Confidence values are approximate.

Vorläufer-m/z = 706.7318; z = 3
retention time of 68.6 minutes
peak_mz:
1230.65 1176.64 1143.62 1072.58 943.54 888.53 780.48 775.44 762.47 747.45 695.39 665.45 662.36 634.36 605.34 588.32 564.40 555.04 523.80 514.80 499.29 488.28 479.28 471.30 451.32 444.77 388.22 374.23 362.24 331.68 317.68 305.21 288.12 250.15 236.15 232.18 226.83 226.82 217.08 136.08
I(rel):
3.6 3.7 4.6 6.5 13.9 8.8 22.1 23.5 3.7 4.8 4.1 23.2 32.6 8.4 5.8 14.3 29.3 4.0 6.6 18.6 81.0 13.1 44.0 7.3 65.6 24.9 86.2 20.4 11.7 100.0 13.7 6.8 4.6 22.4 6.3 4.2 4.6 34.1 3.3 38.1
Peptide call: [TMTpro]-GHYLLSAEYDTLK[TMTpro] (99%)
Modified residues: a TMTpro tag on the N-terminus and a TMTpro tag on K13; Calculated mass: 2117.1654 Da; Matched intensity: 88%; Bond coverage: 12 of 12; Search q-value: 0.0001; Organism: Bdellovibrio bacteriovorus; Precursor neutral mass: 2117.174 Da; Residues the ladder does not order: none
Peak labels: {"b3²⁺": 331.68, "b4²⁺": 388.22, "b2": 499.29, "y1": 451.32, "b6-H2O²⁺": 479.28, "immonium Y": 136.08, "b3": 662.36, "y2": 564.40, "b5²⁺": 444.77, "b4": 775.44, "y3": 665.45, "b2²⁺": 250.15, "y4": 780.48, "b7-H2O²⁺": 514.80, "b8²⁺": 588.32, "y5": 943.54, "b6²⁺": 488.28, "b1": 362.24, "b5": 888.53, "a3": 634.36, "a2": 471.30, "cleaved tag": 305.21, "b7²⁺": 523.80, "y6": 1072.58, "a4": 747.45, "y7": 1143.62, "internal SAE": 288.12, "y4-H2O": 762.47, "y8": 1230.65, "internal DT": 217.08}

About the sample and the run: Organism of origin: Bdellovibrio bacteriovorus HD100. Sample details: strain: HD100 and K-12 MG1655; material: cell pellet; genotype: wild type; medium: Ca/HEPES buffer. The sample was digested using trypsin. Note that the instrument was Orbitrap Fusion Lumos.